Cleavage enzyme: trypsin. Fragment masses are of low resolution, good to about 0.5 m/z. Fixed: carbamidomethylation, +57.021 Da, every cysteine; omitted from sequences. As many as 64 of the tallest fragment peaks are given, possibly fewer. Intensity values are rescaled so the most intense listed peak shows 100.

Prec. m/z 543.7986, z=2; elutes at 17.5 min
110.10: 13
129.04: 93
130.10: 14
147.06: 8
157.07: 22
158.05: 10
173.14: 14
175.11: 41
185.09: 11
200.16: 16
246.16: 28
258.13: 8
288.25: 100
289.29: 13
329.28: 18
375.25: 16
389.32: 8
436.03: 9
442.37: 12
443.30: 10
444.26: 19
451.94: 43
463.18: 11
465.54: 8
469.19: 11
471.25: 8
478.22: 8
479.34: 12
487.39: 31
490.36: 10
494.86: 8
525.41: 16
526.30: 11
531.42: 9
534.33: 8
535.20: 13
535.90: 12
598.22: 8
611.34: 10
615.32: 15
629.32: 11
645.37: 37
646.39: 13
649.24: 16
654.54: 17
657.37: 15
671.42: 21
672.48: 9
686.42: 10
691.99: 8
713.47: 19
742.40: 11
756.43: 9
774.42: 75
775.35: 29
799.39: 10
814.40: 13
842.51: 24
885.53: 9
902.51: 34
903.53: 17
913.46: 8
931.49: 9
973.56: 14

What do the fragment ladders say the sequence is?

Precursor neutral mass is 1085.583 Da (m/z 543.7986, charge state 2+).

y ladder (C-terminus first), start = water + proton (19.018):
y1 175.11: +156.09 = R
y2 288.25: +113.14 = L/I
y4 531.42: +243.17 = a gap, perhaps D + K/Q, or E + N, or G + W, or R + S
y5 645.37: +113.95 = N
y6 774.42: +129.05 = E
y7 902.51: +128.09 = K/Q
y8 973.56: +71.05 = A
Last y ion to MH+: 113.03 = L/I

Start at 1.007 (a proton) and follow the b series from the N-terminus:
b2 185.09: +184.08 = a gap, perhaps A + L/I, or P + S
b4 442.37: +257.28 = a gap, perhaps A + W, or C(+57.02) + P, or E + K/Q, or R + T
b? 799.39: +357.02 = an unread stretch
The whole peptide (MH+ - H2O) lies 269.19 above the last b ion, matching a gap, perhaps L/I + R

What the steps support is LA(K/Q)EN[243.17]LR; they leave the rest open. Leu and Ile weigh the same, so both are written L.

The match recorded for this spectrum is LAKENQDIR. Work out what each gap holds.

243.17 = QD (calculated 243.086)
Total: 1085.583 Da calculated, 1085.583 Da from the precursor.

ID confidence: almost certain, 99%
Fragment ions:
ion	m/z
y1-H2O or a2	157.07
y1	175.11
b2	185.09
y2	288.25
b4	442.37
y7++	451.94
y8++	487.39
y4	531.42
y5	645.37
y5 13C	646.39
y6-H2O	756.43
y6	774.42
y6 13C	775.35
b7	799.39
y7-NH3	885.53
y7	902.51
y7 13C	903.53
y8	973.56